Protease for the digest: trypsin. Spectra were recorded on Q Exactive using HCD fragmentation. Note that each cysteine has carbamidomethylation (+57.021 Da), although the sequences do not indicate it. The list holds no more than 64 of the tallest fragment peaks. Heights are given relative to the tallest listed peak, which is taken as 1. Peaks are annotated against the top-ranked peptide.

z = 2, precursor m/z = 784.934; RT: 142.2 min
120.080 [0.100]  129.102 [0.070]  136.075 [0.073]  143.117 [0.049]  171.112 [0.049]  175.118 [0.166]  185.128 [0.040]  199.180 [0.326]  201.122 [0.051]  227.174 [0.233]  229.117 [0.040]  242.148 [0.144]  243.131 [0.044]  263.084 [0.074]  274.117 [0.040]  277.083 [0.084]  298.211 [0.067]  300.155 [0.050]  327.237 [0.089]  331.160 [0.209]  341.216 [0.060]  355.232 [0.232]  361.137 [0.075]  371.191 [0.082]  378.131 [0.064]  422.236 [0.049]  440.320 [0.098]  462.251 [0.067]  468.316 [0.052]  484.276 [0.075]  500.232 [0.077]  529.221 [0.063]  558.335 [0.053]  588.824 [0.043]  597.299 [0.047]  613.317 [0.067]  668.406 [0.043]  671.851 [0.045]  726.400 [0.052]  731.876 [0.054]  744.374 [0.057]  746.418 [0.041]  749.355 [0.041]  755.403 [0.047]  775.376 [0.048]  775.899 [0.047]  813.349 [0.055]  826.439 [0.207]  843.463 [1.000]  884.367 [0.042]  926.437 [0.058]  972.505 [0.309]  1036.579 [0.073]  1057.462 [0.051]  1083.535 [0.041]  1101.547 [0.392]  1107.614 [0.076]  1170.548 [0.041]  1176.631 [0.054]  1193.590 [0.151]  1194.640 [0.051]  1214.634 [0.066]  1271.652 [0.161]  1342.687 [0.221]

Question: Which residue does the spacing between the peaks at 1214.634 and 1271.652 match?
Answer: A difference of 57.018 is observed; it matches glycine (G), residue mass 57.021.

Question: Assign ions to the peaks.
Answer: internal GL-CO 143.117, internal GL 171.112, y1 175.118, internal IA 185.128, a2 199.180, b2 227.174, internal IAG 242.148, internal LE 243.131, b3 298.211, internal GLE 300.155, a4 327.237, b4 355.232, internal AGLE 371.191, y8²⁺ 422.236, a5 440.320, b5 468.316, y5 558.335, y13²⁺ 671.851, b7 726.400, y7 746.418, y8-NH3 826.439, y8 843.463, y9 972.505, y10-H2O 1083.535, y10 1101.547, y11 1214.634, y12 1271.652, y13 1342.687

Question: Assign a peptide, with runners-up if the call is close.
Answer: {"IIAGLEEPTSGQVVR": "confident"}